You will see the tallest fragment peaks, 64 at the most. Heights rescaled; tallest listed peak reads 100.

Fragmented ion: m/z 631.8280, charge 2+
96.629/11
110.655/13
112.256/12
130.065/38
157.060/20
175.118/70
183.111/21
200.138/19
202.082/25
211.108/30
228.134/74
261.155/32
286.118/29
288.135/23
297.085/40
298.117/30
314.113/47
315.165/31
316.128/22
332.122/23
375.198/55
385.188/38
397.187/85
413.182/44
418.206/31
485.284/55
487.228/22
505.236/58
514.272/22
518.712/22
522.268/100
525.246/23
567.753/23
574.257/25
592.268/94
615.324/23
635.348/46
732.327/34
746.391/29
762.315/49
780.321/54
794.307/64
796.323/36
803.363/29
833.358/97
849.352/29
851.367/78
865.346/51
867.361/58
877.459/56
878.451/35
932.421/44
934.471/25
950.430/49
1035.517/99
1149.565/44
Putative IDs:
1. INSANQIFNNK (0.99)
Chemical formula: C54H87N17O18
Mass error: -0.0 ppm
Explained intensity: 29%
Backbone bonds with an ion: 8 of 10
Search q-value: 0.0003
Neutral mass: 1261.641 Da
Residues whose order the peaks leave open: N5-Q6, N10-K11
Assigned peaks: 200.138 is a2, 211.108 is b2-NH3, 228.134 is b2, 261.155 is y2, 315.165 is b3, 375.198 is y3, 505.236 is y4-NH3, 522.268 is y4, 635.348 is y5, 746.391 is y6-NH3, 877.459 is y7, 1035.517 is y9, 1149.565 is y10

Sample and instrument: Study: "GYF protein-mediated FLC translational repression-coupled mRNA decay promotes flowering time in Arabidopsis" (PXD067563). Taxon: Arabidopsis thaliana. Conditions of this sample: material: seedlings; time: 1 week old; genotype: wild type; treatment: GFP-Trap pull-down; extract: GFP-Trap immunoprecipitate, on-bead digest. Cleaved with trypsin. Spectra from Orbitrap Eclipse, fragmentation method HCD.